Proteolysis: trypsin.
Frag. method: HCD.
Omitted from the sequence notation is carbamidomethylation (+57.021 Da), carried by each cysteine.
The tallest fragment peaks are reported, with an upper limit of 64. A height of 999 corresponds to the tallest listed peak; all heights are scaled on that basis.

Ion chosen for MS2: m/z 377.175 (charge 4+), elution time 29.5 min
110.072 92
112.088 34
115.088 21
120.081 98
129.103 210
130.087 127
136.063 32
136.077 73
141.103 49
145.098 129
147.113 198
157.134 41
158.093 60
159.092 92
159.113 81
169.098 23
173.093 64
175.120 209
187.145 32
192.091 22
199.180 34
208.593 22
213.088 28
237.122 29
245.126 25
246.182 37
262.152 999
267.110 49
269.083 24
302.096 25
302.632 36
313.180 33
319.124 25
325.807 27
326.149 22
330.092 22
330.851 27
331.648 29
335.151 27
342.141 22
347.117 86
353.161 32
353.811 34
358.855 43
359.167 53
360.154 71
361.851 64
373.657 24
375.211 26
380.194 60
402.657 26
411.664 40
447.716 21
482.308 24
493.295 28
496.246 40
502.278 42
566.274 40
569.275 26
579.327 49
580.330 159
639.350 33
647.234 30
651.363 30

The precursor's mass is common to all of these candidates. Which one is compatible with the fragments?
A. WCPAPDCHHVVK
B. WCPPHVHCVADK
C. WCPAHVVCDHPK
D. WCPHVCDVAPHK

A - WCPAPDCHHVVK. Matched b and y ions by option: 6 for A, 2 for B, 3 for C and 2 for D.

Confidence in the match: 0.99
Peak identities: 147.113 [y1]; 246.182 [y2]; 482.308 [y4]; 447.716 [y7++]; 496.246 [y8++]; 347.117 [b2]; 129.103 [y1-H2O]; 130.087 [y1-NH3]; 319.124 [a2]; 110.072 [imm. H]; 159.092 [imm. W]